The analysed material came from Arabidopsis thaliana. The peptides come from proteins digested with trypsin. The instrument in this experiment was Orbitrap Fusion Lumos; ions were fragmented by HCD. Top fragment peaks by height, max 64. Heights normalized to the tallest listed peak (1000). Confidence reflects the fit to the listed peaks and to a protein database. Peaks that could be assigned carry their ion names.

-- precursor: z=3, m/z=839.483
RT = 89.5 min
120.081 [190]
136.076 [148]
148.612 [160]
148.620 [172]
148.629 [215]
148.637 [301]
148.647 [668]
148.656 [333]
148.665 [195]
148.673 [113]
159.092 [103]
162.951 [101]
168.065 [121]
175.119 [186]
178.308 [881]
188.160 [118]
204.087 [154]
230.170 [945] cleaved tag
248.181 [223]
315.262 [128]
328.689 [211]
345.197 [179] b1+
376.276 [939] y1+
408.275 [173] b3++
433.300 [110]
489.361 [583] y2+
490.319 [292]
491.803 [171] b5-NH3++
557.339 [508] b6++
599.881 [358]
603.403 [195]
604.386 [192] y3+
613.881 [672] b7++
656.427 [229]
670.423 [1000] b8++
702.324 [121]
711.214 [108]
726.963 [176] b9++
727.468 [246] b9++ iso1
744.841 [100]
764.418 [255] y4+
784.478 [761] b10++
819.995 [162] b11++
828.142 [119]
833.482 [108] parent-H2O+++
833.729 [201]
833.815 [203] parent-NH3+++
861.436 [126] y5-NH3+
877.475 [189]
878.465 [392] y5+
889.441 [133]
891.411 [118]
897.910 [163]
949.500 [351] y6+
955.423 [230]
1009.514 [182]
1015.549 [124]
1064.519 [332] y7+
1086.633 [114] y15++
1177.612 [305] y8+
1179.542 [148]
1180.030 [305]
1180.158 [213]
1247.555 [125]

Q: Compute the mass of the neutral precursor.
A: 2515.427 Da, from (m/z − 1.00728) × 3.

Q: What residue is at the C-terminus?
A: The residue is lysine (K).

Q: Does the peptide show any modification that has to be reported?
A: Yes, the peptide has a TMT 6/10/11-plex tag on the N-terminus, a TMT 6/10/11-plex tag on K3, deamidation on N10, carbamidomethylation on C13 and a TMT 6/10/11-plex tag on K16.

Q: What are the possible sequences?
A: (+229.16)-DLK(+229.16)PSNLLLN(+0.98)ANC(+57.02)DLK(+229.16)
Certainty: almost certain, 99%
Other contenders: nothing close

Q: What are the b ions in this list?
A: b1, b3, b6, b7, b8, b9, b10 and b11.